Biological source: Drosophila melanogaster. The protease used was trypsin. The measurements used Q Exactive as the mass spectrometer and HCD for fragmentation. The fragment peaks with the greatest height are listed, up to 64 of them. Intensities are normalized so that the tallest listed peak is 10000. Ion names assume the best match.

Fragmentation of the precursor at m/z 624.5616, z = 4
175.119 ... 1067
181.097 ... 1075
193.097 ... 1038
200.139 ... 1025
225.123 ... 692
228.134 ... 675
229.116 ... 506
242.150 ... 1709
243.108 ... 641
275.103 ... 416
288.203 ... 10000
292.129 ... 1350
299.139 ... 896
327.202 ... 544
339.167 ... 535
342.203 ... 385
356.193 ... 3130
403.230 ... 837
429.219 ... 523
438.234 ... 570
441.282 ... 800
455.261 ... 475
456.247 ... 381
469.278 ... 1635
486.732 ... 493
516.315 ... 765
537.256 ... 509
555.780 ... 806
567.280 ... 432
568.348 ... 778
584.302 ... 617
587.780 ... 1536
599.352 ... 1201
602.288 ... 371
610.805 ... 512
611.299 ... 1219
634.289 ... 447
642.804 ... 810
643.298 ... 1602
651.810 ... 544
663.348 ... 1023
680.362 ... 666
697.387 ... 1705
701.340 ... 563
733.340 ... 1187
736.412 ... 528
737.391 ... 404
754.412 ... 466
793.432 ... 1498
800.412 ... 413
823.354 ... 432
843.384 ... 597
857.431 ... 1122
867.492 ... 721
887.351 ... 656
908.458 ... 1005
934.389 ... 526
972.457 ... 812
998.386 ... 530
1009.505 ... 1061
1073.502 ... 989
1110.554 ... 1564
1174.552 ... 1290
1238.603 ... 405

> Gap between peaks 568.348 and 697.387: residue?
The distance between the peaks is 129.039, which fits the residue mass of glutamate (E), 129.043.

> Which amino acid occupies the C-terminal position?
Arginine (R).

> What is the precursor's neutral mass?
That works out to 2494.217 Da: (m/z − 1.00728) × 4.

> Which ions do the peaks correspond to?
175.119 is y1 | 200.139 is internal-NI-CO | 225.123 is b2-NH3 | 228.134 is internal-NI | 229.116 is internal-VE | 242.150 is b2 | 243.108 is internal-QN | 288.203 is y2 | 292.129 is internal-YQ | 327.202 is internal-NIV | 339.167 is b3-NH3 | 342.203 is internal-IVE | 356.193 is b3 | 403.230 is y3 | 429.219 is y7^2 | 441.282 is a4 | 455.261 is internal-QNIV | 456.247 is internal-NIVE | 469.278 is b4 | 486.732 is y8^2 | 516.315 is y4 | 537.256 is y9^2 | 555.780 is y10-CH4SO^2 | 568.348 is b5 | 587.780 is y10^2 | 599.352 is y5-CH4SO | 642.804 is y11-H2O^2 | 643.298 is y16^3 | 651.810 is y11^2 | 663.348 is y5 | 680.362 is b6-NH3 | 697.387 is b6 | 701.340 is y12-CH4SO^2 | 733.340 is y12^2 | 736.412 is y6-CH4SO | 793.432 is y7-CH4SO | 800.412 is y6 | 843.384 is y14^2 | 857.431 is y7 | 867.492 is b8 | 908.458 is y8-CH4SO | 972.457 is y8 | 1009.505 is y9-CH4SO | 1073.502 is y9 | 1110.554 is y10-CH4SO | 1174.552 is y10

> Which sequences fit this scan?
{"IQNIVELGYYQTTDGHM[Oxidation]IDLR": 0.99}

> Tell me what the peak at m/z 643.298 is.
The signal at m/z 643.298 corresponds to y16^3, namely the last 16 residues (ELGYYQTTDGHMIDLR), charge 3+.

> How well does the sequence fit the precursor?
Theoretical m/z = 624.5613, thus error = +0.4 ppm.

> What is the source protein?
Larval serum protein 1 alpha chain (Lsp1alpha, P11995), residues 430 to 450.

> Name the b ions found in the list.
b2, b3, b4, b5, b6 and b8.